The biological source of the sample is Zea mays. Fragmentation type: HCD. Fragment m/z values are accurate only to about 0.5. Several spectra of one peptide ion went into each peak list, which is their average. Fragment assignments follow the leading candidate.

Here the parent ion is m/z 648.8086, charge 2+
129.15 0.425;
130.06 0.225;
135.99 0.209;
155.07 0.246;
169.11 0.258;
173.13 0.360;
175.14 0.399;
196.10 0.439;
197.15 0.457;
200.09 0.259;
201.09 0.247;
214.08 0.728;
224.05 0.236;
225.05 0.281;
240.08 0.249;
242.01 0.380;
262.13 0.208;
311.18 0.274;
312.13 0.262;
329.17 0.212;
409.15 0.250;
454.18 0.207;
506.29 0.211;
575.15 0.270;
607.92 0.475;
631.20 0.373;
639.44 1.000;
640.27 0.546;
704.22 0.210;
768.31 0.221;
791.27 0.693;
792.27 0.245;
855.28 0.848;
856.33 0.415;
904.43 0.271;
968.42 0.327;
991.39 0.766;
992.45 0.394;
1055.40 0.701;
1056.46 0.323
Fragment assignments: 175.14 -> y1, 262.13 -> y2, 409.15 -> y3, 768.31 -> y6, 855.28 -> y7, 968.42 -> y8, 1055.40 -> y9, 242.01 -> b2, 329.17 -> b3, 224.05 -> b2-H2O, 225.05 -> b2-NH3, 311.18 -> b3-H2O, 214.08 -> a2, 856.33 -> y7 isotope, 1056.46 -> y9 isotope
ID: QLSLSETEM(ox)SR
Match probability: 99%
Monoisotopic mass: 1295.6027 Da | Explained intensity: 38%